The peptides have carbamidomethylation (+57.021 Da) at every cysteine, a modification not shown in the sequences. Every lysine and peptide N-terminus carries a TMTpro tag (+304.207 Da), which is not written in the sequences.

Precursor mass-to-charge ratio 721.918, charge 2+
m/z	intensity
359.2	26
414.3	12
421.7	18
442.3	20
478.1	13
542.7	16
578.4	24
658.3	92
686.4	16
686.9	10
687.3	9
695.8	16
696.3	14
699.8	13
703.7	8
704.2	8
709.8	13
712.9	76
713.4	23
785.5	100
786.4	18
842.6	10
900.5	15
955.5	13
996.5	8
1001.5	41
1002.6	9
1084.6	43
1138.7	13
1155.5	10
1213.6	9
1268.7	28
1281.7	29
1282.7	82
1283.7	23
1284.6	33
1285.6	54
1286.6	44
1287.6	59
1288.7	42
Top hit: HTDALLEALR
Confidence in the match: confident
Mods: only the fixed ones
Chemical formula: C57[13C]7H108N16[15N]2O19
Bond coverage: 8 of 9
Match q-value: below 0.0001
Protein match: Transcriptional regulator, TetR family (KY5_0344, A0A291Q195)
Observed mass: 1441.821 Da
Residues whose order the peaks leave open: A4-L5
Ions assigned:
359.2,y3
414.3,a1
421.7,b5++
442.3,b1
578.4,b8++
658.3,b3
696.3,y6-H2O
712.9,parent-H2O++
785.5,y7
786.4,y7 isotope
842.6,b5
900.5,y8
955.5,b6
1001.5,y9
1002.6,y9 isotope
1084.6,b7
1155.5,b8
1268.7,b9

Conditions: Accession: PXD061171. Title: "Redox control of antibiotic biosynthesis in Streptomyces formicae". Sample species: Streptomyces formicae. The sample: material: whole-cell biomass; medium: SFM agar; time: 5 days growth. The protease used was trypsin. Spectra were acquired by CID fragmentation; the instrument was Orbitrap Eclipse. Fragment m/z values are accurate only to about 0.5.